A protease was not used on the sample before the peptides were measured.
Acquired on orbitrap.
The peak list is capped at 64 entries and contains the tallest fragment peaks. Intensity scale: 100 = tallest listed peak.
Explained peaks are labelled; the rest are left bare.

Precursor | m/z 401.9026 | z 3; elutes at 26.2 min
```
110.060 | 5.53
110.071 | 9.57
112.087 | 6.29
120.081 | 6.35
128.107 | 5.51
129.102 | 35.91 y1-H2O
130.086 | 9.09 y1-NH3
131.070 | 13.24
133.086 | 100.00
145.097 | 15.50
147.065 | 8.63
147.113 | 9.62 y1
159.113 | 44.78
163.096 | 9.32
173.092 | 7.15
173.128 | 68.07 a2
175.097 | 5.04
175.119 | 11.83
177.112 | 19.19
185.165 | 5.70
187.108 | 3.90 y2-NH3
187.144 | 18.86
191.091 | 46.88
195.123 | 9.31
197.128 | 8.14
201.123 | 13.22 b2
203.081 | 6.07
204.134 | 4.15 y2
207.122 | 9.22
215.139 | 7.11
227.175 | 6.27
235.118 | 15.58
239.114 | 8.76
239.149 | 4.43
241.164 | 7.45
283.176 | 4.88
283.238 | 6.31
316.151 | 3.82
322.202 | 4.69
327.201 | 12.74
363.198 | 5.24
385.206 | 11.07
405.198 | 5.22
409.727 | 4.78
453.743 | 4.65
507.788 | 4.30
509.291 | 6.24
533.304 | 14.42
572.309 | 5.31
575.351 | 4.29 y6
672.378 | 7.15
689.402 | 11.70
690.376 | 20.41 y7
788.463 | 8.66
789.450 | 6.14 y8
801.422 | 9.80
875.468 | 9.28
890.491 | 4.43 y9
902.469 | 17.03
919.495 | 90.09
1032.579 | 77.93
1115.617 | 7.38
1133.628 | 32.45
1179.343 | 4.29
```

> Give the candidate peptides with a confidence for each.
TVITVDTKAAGK (confident, 99%)

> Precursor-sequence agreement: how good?
The expected m/z is 401.9030, making the error -0.9 ppm.

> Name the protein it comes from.
Filamin-A (FLNA, P21333), residues 1670 to 1681.